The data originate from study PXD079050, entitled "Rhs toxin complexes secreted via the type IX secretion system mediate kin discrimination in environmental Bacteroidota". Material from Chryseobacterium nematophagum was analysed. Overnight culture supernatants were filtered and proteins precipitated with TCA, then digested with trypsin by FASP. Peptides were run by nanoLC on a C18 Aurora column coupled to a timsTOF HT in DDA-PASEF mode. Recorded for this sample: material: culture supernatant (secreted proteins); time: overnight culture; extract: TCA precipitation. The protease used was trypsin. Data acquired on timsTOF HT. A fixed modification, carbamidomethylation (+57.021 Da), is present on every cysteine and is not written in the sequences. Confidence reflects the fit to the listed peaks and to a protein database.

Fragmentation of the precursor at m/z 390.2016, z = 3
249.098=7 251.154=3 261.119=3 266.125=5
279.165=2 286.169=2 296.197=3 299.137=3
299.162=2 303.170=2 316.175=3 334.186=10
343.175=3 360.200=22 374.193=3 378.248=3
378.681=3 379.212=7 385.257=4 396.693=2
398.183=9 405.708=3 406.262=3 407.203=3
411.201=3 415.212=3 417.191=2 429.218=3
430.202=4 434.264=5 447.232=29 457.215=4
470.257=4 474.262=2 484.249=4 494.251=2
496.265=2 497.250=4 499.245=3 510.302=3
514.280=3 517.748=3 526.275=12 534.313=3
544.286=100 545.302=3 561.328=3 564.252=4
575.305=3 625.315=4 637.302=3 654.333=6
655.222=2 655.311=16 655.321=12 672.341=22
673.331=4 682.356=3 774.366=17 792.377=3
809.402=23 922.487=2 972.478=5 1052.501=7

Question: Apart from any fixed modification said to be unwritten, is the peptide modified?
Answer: Modified: yes (oxidation on M2).

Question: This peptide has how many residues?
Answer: 11 residues.

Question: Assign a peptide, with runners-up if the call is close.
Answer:
1. VM(ox)IHQPSGGAR | very strong, 99%

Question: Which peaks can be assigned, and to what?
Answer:
266.125,internal HQ
296.197,b(3)-CH4SO
299.137,internal PSGG
343.175,y(4)-NH3
360.200,b(3)
379.212,internal IHQ
396.693,b(7)-NH3^2+
398.183,internal M(ox)IH
429.218,y(5)-H2O
430.202,y(5)-NH3
447.232,y(5)
497.250,b(4)
526.275,y(6)-H2O
544.286,y(6)
625.315,b(5)
654.333,y(7)-H2O
655.311,y(7)-NH3
672.341,y(7)
792.377,b(7)-NH3
809.402,b(7)
922.487,y(9)
1052.501,y(10)-NH3

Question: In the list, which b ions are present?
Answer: b3, b4, b5 and b7.

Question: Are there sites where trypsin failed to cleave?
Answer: No, none.

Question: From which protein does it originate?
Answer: ATP-dependent Clp protease proteolytic subunit (clpP, A0A3M7L7G1), residues 151 to 161.